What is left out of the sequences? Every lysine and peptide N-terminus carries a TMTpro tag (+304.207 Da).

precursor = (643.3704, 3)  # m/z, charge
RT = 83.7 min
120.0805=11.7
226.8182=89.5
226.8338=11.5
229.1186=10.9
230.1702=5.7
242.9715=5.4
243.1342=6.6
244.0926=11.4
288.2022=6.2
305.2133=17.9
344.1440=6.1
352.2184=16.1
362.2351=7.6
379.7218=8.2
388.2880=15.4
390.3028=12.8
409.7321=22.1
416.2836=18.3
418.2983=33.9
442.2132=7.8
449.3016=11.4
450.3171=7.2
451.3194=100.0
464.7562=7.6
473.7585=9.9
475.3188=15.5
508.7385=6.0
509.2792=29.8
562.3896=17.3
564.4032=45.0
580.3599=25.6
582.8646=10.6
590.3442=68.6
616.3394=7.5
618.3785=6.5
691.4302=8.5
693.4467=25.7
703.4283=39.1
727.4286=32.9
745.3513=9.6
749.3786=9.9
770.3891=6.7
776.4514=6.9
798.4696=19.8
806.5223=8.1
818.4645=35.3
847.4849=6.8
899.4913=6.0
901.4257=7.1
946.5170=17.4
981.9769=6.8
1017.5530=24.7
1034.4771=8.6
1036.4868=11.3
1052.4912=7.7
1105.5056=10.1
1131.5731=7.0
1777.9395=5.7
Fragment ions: 120.0805 -> immonium F, 305.2133 -> tag ion, 344.1440 -> int DLD, 362.2351 -> b1, 451.3194 -> y1, 475.3188 -> b2, 580.3599 -> y2, 590.3442 -> b3, 703.4283 -> b4, 727.4286 -> y3, 798.4696 -> y4, 818.4645 -> b5, 946.5170 -> b6, 1017.5530 -> b7
Ranked matches:
1. GLDLDQALAFEK | 99%
Modifications: only the fixed ones | Molecular formula: C75[13C]14H144N16[15N]4O26 | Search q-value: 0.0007 | Stretches of unproven order: none

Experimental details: The sample was digested using trypsin. What were the spectra measured on? Orbitrap Fusion Lumos.